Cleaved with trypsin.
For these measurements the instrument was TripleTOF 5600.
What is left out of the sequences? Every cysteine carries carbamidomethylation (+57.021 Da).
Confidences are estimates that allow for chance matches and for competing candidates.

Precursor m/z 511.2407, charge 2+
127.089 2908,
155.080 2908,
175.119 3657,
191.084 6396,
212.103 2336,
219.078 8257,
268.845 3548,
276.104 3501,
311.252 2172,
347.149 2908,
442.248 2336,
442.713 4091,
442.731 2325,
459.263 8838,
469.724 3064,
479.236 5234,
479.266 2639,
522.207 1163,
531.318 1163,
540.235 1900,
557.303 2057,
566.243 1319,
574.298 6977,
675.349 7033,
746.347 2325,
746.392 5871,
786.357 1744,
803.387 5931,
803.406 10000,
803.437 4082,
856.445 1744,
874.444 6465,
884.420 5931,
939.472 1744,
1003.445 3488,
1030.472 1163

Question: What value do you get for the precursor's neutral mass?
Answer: Computed: 1020.467 Da. Method: (m/z − 1.00728) × 2.

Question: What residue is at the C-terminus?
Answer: R = arginine.

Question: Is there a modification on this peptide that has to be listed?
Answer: Yes. To report: oxidation on M1.

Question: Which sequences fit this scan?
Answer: M(ox)AGATDNAVR [very strong, 99%]

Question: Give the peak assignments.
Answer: {"y1": 175.119, "a2": 191.084, "b3-CH4SO": 212.103, "b2": 219.078, "b3": 276.104, "y4-NH3": 442.248, "y4": 459.263, "y5": 574.298, "y6": 675.349, "y7": 746.392, "y8": 803.406, "y9-H2O": 856.445, "y9": 874.444}

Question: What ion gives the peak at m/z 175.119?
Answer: Ion y1 is the peak at m/z 175.119: the last residue (R), charge 1+.